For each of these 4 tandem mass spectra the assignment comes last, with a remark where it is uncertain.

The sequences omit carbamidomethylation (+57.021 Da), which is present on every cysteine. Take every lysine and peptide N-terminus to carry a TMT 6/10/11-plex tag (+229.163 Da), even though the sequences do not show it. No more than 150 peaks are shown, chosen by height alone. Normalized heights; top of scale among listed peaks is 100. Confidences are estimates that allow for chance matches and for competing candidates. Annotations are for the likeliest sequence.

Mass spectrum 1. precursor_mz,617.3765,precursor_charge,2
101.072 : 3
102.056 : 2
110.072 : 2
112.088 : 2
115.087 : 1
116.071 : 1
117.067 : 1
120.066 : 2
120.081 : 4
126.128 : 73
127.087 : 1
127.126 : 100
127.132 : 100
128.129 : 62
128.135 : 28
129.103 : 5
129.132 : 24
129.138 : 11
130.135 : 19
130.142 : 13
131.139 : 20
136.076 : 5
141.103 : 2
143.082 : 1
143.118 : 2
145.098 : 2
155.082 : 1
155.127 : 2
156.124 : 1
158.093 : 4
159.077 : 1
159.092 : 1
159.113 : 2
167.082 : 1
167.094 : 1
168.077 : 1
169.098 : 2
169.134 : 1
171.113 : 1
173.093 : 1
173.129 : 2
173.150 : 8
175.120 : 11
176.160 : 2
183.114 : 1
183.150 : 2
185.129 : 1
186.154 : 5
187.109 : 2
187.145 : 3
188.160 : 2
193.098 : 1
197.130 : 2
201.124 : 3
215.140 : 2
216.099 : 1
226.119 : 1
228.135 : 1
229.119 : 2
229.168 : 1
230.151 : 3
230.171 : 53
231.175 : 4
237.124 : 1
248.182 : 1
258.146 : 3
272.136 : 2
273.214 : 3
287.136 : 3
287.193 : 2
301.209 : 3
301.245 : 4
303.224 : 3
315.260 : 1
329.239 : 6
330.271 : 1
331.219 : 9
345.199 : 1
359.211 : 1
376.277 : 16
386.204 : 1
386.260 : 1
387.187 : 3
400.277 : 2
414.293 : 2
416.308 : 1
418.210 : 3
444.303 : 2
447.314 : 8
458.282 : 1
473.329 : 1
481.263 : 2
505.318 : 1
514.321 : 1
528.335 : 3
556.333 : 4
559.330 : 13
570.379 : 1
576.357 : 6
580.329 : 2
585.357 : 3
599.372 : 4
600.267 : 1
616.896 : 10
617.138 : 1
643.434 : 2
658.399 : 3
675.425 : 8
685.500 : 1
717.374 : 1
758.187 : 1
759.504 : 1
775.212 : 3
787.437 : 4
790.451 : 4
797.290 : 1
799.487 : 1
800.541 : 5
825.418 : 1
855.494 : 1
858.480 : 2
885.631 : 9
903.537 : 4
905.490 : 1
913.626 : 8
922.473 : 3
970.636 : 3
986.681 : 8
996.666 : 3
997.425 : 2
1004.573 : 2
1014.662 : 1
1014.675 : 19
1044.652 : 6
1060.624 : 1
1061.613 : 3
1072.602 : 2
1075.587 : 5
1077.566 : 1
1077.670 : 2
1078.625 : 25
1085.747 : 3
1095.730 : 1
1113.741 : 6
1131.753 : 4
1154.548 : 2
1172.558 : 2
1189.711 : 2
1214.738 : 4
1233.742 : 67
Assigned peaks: 376.277 [y1]; 447.314 [y2]; 576.357 [y3]; 675.425 [y4]; 790.451 [y5]; 903.537 [y6]; 331.219 [b1]; 444.303 [b2]; 559.330 [b3]; 658.399 [b4]; 787.437 [b5]; 858.480 [b6]; 303.224 [a1]; 416.308 [a2]; 1233.742 [precursor]; 102.056 [imm. E]; 230.171 [cleaved tag]; 126.128 [tag reporter]; 127.126 [tag reporter]; 127.132 [tag reporter]; 128.129 [tag reporter]; 128.135 [tag reporter]; 129.132 [tag reporter]; 129.138 [tag reporter]; 130.135 [tag reporter]; 130.142 [tag reporter]; 131.139 [tag reporter]; 231.175 [cleaved tag 13C]
Interpretation: TIDVEAK
Probability: 99%
Elemental formula: C49[13C]8H98N10[15N]2O17
Precursor mass error: +0.2 ppm
Bonds covered: 6 of 6
From protein: Sec-independent protein translocase protein TatA (tatA, Q0K698)
Termini: one end was not made by the enzyme
Order taken from the database: none

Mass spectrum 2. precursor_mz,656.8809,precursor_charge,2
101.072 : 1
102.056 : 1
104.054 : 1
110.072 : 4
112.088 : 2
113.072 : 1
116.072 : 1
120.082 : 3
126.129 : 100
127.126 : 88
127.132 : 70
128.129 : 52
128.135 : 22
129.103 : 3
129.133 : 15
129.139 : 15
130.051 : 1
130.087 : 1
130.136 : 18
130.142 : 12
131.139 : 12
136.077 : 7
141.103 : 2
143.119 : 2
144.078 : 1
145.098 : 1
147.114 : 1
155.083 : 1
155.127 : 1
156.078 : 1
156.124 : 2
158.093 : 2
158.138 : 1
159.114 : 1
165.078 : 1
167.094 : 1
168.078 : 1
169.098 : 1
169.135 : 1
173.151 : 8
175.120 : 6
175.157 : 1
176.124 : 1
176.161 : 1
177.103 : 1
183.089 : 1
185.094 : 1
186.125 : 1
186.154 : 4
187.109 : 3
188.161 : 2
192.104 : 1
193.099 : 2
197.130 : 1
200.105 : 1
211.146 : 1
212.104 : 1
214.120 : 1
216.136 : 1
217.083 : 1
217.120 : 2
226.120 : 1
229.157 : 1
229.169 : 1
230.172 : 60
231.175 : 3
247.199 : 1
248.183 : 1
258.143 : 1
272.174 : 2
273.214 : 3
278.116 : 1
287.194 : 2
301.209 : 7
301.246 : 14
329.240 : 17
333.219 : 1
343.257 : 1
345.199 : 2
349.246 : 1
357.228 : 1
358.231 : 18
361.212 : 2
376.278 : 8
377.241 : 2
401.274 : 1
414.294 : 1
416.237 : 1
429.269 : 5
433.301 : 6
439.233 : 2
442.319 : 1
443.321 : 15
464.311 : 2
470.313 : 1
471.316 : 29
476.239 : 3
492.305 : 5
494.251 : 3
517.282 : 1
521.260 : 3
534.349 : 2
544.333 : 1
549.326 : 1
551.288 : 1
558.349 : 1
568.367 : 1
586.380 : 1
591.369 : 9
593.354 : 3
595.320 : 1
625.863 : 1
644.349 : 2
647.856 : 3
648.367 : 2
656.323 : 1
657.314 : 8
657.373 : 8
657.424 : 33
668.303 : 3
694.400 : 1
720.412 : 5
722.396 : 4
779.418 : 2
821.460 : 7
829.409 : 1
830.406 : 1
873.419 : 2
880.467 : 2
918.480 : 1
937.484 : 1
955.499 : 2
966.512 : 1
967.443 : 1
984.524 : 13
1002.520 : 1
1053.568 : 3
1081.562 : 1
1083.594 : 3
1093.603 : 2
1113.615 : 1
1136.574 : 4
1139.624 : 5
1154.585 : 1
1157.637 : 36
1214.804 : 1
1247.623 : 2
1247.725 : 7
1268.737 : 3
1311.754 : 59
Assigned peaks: 376.278 [y1]; 433.301 [y2]; 534.349 [y3]; 591.369 [y4]; 720.412 [y5]; 821.460 [y6]; 984.524 [y7]; 329.240 [b1]; 492.305 [b2]; 593.354 [b3]; 722.396 [b4]; 779.418 [b5]; 880.467 [b6]; 937.484 [b7]; 966.512 [y7-18]; 301.246 [a1]; 464.311 [a2]; 694.400 [a4]; 648.367 [precursor-17^2+]; 102.056 [imm. E]; 136.077 [imm. Y]; 230.172 [cleaved tag]; 126.129 [tag reporter]; 127.126 [tag reporter]; 127.132 [tag reporter]; 128.129 [tag reporter]; 128.135 [tag reporter]; 129.133 [tag reporter]; 129.139 [tag reporter]; 130.136 [tag reporter]; 130.142 [tag reporter]; 131.139 [tag reporter]; 231.175 [cleaved tag 13C]
Interpretation: VYTEGTGK
Probability: 99%
Elemental formula: C53[13C]8H99N11[15N]2O18
Precursor mass error: +2.5 ppm
Bonds covered: 7 of 7
From protein: S-adenosylmethionine synthase (metK, Q0KF39)
Termini: one end was not made by the enzyme
Order taken from the database: none

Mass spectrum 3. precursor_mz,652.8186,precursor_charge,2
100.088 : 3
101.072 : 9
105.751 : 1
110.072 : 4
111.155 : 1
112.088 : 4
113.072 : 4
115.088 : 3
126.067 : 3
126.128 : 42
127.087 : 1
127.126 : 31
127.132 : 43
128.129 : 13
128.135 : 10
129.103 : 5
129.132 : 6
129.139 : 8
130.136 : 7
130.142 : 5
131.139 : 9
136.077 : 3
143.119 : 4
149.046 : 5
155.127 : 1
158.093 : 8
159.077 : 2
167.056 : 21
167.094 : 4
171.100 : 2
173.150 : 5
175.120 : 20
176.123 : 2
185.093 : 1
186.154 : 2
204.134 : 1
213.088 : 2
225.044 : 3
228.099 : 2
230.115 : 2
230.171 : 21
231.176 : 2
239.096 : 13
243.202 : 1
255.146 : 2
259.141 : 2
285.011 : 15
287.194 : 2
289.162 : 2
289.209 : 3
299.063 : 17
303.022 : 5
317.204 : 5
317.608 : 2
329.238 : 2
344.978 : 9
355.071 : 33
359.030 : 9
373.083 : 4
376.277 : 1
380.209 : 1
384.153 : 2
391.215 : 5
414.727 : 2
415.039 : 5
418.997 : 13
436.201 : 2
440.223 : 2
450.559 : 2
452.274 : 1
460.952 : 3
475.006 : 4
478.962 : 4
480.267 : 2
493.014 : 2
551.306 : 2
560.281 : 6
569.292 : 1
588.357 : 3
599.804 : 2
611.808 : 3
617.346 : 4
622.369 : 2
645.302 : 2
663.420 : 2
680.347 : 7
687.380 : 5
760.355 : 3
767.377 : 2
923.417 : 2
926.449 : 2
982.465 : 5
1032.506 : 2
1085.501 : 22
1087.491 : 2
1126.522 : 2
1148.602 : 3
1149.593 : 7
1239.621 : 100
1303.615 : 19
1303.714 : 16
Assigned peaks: 175.120 [y1]; 317.204 [b1]; 480.267 [b2]; 551.306 [b3]; 680.347 [b4]; 767.377 [b5]; 982.465 [b8]; 158.093 [y1-17]; 560.281 [y6-64]; 289.209 [a1]; 452.274 [a2]; 1303.615 [precursor]; 112.088 [imm. R-17]; 136.077 [imm. Y]; 230.171 [cleaved tag]; 126.128 [tag reporter]; 127.126 [tag reporter]; 127.132 [tag reporter]; 128.129 [tag reporter]; 128.135 [tag reporter]; 129.132 [tag reporter]; 129.139 [tag reporter]; 130.136 [tag reporter]; 130.142 [tag reporter]; 131.139 [tag reporter]; 176.123 [y1 13C]; 231.176 [cleaved tag 13C]
Interpretation: SYAESGTGM(ox)R with an M+1 precursor
Probability: 65%

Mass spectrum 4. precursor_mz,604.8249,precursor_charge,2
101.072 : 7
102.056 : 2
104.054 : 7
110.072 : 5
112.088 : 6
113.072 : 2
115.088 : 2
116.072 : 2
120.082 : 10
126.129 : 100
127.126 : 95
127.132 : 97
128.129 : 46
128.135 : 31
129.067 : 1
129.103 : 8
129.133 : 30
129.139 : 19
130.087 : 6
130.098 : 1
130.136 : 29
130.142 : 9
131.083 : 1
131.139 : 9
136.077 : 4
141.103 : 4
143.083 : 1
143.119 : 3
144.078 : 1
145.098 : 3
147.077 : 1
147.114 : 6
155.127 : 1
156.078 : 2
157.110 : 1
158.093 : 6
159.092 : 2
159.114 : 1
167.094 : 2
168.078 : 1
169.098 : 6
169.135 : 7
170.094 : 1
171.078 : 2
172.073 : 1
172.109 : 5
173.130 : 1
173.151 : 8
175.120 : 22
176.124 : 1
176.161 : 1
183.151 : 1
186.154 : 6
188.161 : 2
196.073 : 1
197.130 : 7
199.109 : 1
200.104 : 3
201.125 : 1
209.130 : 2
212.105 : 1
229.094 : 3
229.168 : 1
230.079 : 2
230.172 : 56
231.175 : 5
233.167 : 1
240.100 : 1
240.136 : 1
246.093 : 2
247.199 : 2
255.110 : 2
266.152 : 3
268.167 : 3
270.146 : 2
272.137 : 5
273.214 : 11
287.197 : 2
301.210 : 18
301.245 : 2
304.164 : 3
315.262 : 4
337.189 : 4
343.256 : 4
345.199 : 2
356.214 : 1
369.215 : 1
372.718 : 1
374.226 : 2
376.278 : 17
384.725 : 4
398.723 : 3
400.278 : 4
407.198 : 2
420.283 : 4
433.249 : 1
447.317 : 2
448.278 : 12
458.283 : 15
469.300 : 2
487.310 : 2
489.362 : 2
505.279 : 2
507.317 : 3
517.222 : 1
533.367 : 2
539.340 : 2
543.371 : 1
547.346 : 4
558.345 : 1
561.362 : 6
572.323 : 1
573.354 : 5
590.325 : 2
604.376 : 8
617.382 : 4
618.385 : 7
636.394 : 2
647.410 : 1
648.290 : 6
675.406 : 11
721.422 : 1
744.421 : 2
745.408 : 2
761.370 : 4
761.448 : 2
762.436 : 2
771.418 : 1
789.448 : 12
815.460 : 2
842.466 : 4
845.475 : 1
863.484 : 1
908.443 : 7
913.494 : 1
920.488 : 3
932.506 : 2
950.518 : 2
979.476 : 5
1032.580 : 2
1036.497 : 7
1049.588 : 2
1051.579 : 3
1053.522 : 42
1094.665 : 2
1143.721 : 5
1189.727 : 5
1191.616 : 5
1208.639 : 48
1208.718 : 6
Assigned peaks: 175.120 [y1]; 648.290 [y6]; 761.370 [y7]; 908.443 [y8]; 301.210 [b1]; 448.278 [b2]; 561.362 [b3]; 618.385 [b4]; 675.406 [b5]; 789.448 [b6]; 920.488 [b7]; 157.110 [y1-18]; 158.093 [y1-17]; 272.137 [y2-17]; 517.222 [y4-17]; 273.214 [a1]; 420.283 [a2]; 533.367 [a3]; 647.410 [a5]; 1208.639 [precursor]; 229.094 [internal GGN]; 104.054 [imm. M]; 112.088 [imm. R-17]; 120.082 [imm. F]; 230.172 [cleaved tag]; 126.129 [tag reporter]; 127.126 [tag reporter]; 127.132 [tag reporter]; 128.129 [tag reporter]; 128.135 [tag reporter]; 129.133 [tag reporter]; 129.139 [tag reporter]; 130.136 [tag reporter]; 130.142 [tag reporter]; 131.139 [tag reporter]; 176.124 [y1 13C]; 231.175 [cleaved tag 13C]
Interpretation: AFIGGNMNR
Probability: 99%
Elemental formula: C49[13C]4H86N15[15N]O14S
Precursor mass error: +1.5 ppm
Bonds covered: 8 of 8
From protein: Pilus assembly protein FimV (fimV, Q0K8H2)
Termini: one end was not made by the enzyme
Order taken from the database: none

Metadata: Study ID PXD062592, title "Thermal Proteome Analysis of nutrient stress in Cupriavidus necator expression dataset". Taxonomy: Cupriavidus necator H16. For digestion, trypsin was used. Note that the instrument was Q Exactive. Peaks come from MaxQuant's processed lists, in which most multiply charged fragments are given as 1+.